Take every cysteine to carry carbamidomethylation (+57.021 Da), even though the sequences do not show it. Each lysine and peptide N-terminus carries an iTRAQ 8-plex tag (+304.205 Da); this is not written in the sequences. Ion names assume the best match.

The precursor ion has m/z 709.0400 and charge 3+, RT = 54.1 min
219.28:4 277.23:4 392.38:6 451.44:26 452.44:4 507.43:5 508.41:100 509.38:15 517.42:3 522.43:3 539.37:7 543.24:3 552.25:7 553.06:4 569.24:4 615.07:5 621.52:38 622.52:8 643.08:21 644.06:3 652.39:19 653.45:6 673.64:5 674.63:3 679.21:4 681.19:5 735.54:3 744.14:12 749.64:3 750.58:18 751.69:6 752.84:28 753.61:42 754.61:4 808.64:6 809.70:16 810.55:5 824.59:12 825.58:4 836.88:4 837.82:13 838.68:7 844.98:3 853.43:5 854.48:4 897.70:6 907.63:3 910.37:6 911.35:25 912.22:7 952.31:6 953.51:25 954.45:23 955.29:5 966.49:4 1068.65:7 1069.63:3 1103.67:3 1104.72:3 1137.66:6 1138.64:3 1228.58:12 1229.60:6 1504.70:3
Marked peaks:
451.44,y1
508.41,y2
621.52,y3
750.58,y4
897.70,y5
392.38,b1
539.37,b2
652.39,b3
753.61,b4
824.59,b5
953.51,b6
1068.65,b7
1228.58,b8
615.07,b8++
1504.70,b10
752.84,b10++
809.70,b11++
837.82,b12++
735.54,b4-H2O
744.14,b10-H2O++
452.44,y1 M+1
509.38,y2 M+1
622.52,y3 M+1
653.45,b3 M+1
751.69,y4 M+1
754.61,b4 M+1
825.58,b5 M+1
1069.63,b7 M+1
1229.60,b8 M+1
Candidate: SFLTAEDCFELGK
Confidence in the match: 0.99
Alternatives: none in contention
Modifications: only the fixed ones; Theoretical neutral mass: 2124.1023 Da; Mass error: -1.9 ppm; Backbone bonds with an ion: 12 of 12; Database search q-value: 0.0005; Neutral mass: 2124.098 Da

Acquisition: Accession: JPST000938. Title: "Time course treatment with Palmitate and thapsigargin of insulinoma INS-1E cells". The sample under study is from Rattus rattus. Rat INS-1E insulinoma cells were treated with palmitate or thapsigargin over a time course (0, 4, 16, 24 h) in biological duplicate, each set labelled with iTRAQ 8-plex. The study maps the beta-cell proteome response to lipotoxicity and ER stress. Conditions of this sample: material: INS-1E insulinoma cells; strain: INS-1E. Digestion protease: trypsin. Peptides were fragmented with CID and the spectra were recorded on LTQ Orbitrap Velos. Fragments were measured at unit resolution, so match them within 0.5 m/z.